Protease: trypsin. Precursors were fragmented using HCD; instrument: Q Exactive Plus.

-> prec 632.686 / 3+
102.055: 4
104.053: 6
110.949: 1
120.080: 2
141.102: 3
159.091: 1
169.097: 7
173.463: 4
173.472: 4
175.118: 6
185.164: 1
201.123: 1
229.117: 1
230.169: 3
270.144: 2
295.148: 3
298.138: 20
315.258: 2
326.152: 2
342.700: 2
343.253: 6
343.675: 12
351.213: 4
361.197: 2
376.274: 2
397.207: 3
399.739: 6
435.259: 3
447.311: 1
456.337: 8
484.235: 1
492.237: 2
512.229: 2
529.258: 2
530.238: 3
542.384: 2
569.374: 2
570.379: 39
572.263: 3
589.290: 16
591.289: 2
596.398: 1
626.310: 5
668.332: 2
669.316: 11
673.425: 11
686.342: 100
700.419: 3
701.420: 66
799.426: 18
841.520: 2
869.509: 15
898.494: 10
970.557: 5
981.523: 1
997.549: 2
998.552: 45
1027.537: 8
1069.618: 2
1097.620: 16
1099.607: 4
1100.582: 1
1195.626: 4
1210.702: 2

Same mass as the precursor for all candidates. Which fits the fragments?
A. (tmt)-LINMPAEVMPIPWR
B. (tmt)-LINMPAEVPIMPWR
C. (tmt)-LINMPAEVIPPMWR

(tmt)-LINMPAEVIPPMWR (C). A count of matched b and y ions gives 13 for A, 15 for B and 19 for C.

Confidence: very strong, 99%
Assigned peaks:
mz,ion
175.12,y1
361.20,y2
492.24,y3
589.29,y4
295.15,y4 2+
686.34,y5
343.68,y5 2+
799.43,y6
898.49,y7
1027.54,y8
1195.63,y10
343.25,b1
456.34,b2
570.38,b3
701.42,b4
869.51,b6
998.55,b7
1097.62,b8
1210.70,b9
572.26,y4-NH3
669.32,y5-NH3
981.52,b7-NH3
315.26,a1
542.38,a3
673.43,a4
970.56,a7
1069.62,a8
141.10,int. PA-CO
169.10,int. PA
201.12,int. EV-CO
229.12,int. EV
298.14,int. PAE
326.15,int. PPM
397.21,int. PAEV
512.23,int. PPMW
102.06,imm. E
104.05,imm. M
159.09,imm. W
230.17,intact tag